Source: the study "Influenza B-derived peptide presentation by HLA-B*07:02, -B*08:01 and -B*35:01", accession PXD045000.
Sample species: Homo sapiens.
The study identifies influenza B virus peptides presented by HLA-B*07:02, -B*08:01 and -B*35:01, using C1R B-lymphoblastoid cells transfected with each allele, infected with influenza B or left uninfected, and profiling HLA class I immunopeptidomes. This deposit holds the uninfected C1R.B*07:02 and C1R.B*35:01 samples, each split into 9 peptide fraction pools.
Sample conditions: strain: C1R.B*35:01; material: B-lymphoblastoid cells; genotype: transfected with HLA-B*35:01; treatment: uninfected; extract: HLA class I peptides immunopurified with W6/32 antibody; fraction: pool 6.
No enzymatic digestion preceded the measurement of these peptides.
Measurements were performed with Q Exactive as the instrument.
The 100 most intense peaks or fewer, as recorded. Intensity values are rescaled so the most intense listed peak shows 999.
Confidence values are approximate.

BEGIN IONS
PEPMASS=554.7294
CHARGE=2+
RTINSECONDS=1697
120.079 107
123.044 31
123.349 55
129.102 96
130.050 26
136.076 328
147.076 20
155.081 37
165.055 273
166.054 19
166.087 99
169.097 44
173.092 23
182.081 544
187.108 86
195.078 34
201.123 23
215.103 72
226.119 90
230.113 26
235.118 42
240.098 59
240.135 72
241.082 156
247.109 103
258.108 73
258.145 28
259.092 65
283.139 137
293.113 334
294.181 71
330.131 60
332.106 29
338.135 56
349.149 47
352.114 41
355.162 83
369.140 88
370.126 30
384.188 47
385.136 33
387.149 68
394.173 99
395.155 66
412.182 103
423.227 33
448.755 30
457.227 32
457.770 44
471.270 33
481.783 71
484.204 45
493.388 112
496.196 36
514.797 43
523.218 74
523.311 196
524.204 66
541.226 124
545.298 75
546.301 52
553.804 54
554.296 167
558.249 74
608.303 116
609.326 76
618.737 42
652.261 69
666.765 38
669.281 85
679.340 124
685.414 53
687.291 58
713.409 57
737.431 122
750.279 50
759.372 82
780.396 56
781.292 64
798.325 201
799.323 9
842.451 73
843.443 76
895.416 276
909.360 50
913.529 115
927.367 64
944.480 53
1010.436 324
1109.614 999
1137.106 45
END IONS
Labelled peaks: immonium Y = 136.076, b2 = 155.081, y1 = 182.081, b3 = 283.139, y2-H2O = 293.113, int(PQE) = 355.162, int(QEE-H2O) = 369.140, a4 = 384.188, int(QEE) = 387.149, b4-H2O = 394.173, b4-NH3 = 395.155, b4 = 412.182, int(PQEE) = 484.204, b5-H2O = 523.218, b5-NH3 = 524.204, b5 = 541.226, b6-NH3 = 652.261, b6 = 669.281, b7-NH3 = 781.292, b7 = 798.325, b7 isotope = 799.323, b8-H2O = 909.360, b8 = 927.367
Call: GPQEEQEEY 99%
PTMs: none
Precursor error: +7.8 ppm
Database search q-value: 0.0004
Protein's organism: Homo sapiens
Residues whose order the peaks leave open: G1-P2